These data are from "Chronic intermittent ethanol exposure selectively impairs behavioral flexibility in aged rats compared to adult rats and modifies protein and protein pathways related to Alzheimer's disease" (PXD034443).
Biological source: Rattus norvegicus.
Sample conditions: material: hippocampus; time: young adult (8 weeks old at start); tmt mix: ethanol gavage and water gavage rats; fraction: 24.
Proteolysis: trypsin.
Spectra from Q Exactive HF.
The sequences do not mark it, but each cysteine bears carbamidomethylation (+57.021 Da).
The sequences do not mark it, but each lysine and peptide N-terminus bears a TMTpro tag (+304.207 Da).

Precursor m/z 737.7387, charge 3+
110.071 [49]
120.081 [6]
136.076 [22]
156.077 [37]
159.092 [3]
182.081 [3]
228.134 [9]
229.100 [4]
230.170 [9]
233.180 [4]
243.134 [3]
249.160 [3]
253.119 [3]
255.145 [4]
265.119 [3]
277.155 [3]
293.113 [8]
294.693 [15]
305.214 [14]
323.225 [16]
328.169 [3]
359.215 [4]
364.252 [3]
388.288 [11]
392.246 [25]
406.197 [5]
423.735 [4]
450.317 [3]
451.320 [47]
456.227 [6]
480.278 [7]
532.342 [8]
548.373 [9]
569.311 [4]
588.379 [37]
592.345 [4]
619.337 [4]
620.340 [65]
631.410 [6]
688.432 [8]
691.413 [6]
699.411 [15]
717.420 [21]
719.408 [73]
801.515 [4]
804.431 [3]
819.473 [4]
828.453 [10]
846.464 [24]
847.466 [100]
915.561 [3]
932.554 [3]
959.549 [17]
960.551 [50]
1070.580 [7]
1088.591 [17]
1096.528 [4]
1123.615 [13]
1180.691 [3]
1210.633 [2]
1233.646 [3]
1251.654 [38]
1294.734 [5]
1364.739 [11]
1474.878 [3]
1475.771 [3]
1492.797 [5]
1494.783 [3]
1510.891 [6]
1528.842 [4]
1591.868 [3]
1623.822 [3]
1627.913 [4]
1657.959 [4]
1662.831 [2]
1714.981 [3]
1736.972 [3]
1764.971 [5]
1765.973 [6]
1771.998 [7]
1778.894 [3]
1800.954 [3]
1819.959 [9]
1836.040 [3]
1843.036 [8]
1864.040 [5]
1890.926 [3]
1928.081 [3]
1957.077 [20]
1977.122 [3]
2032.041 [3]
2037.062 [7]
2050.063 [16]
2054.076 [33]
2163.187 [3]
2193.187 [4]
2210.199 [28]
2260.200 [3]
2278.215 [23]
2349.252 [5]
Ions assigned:
mz,ion
451.320,y(1) +K
588.379,y(2) +H
294.693,y(2)^2
717.420,y(3) +E
359.215,y(3)^2
846.464,y(4) +E
423.735,y(4)^2
959.549,y(5) +L
480.278,y(5)^2
1088.591,y(6) +E
1251.654,y(7) +Y
1364.739,y(8) +I
1492.797,y(9) +Q
1591.868,y(10) +V
1819.959,y(12) +PM
392.246,b(1) +S
620.340,b(3) +PM
719.408,b(4) +V
847.466,b(5) +Q
960.551,b(6) +I
1123.615,b(7) +Y
1494.783,b(10) +ELE
1623.822,b(11) +E
699.411,y(3)-18
828.453,y(4)-18
1070.580,y(6)-18
1233.646,y(7)-18
1475.771,y(9)-17
364.252,a(1)
592.345,a(3)
691.413,a(4)
819.473,a(5)
932.554,a(6)
228.134,VQ internal
229.100,PM internal
243.134,EL internal
249.160,IY-28 internal
265.119,YE-28 internal
277.155,IY internal
293.113,YE internal
328.169,PMV internal
406.197,IYE internal
456.227,PMVQ internal
569.311,PMVQI internal
110.071,Imm-H
136.076,Imm-Y
305.214,tag ion
Proposed peptides:
1. SPMVQIYELEEHK 99%
PTMs: only the fixed ones
Molecular formula: C87[13C]14H161N19[15N]4O29S
Mass error: +1.8 ppm
Protein: Protein kinase AMP-activated non-catalytic subunit gamma 2 (Prkag2, A0A140UHX4)
Position in protein: 331-343
Species: Rattus norvegicus
Measured neutral mass: 2210.194 Da